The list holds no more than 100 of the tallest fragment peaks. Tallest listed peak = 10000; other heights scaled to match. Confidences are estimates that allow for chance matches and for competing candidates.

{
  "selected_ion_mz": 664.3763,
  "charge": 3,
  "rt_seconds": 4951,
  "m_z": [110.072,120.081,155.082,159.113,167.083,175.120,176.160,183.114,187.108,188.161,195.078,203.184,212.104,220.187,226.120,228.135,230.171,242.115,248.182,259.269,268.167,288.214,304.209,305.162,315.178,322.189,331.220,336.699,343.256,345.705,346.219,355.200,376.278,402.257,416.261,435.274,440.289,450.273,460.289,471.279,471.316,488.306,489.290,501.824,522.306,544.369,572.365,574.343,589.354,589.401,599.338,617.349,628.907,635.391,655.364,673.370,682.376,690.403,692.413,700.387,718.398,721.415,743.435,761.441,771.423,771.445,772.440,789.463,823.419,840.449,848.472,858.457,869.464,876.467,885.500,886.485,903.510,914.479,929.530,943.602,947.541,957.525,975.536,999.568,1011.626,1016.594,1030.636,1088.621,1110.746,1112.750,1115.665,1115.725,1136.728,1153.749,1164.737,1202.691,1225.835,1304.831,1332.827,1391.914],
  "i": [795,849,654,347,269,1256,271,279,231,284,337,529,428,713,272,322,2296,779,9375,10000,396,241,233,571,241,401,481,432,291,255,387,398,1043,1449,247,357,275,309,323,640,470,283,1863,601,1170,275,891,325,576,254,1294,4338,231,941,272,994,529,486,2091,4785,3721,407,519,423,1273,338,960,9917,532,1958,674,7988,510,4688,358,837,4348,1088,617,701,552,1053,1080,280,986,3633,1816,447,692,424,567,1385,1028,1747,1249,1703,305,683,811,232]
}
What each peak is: 175.120: y1, 322.189: y2, 435.274: y3, 522.306: y4, 635.391: y5, 692.413: y6, 789.463: y7, 903.510: y8, 1016.594: y9, 1115.665: y10, 1202.691: y11, 331.220: b1, 402.257: b2, 489.290: b3, 617.349: b4, 718.398: b5, 876.467: b7, 975.536: b8, 1088.621: b9, 305.162: y2-NH3, 772.440: y7-NH3, 885.500: y8-H2O, 886.485: y8-NH3, 999.568: y9-NH3, 471.279: b3-H2O, 599.338: b4-H2O, 700.387: b5-H2O, 771.423: b6-H2O, 858.457: b7-H2O, 957.525: b8-H2O, 589.354: a4, 690.403: a5, 848.472: a7, 947.541: a8, 155.082: int. PG, 159.113: int. SV-CO, 187.108: int. SV, 212.104: int. NP, 228.135: int. LN, 268.167: int. PGL, 355.200: int. PGLS, 120.081: imm F, 230.171: tag ion
Call: [+229.1629]-TASQTASVLNPGLSLFR
Confidence: almost certain, 99%
Runners-up: none
Modified residues: a TMT 6/10/11-plex tag on the N-terminus | Calculated monoisotopic mass: 1990.1050 Da | Cleavages seen: 16 of 16 | From protein: Uncharacterized protein YtlQ (ytlQ, O34471) | Protein positions: 201-217

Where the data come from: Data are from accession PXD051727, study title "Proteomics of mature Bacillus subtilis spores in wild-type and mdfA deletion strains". The sample was obtained from Bacillus subtilis PY79. The sample: strain: PY79; material: mature spores; extract: high pH reversed-phase peptide fraction; fraction: 8. The proteins underwent trypsin digestion. Measurements were performed with Orbitrap Fusion as the instrument.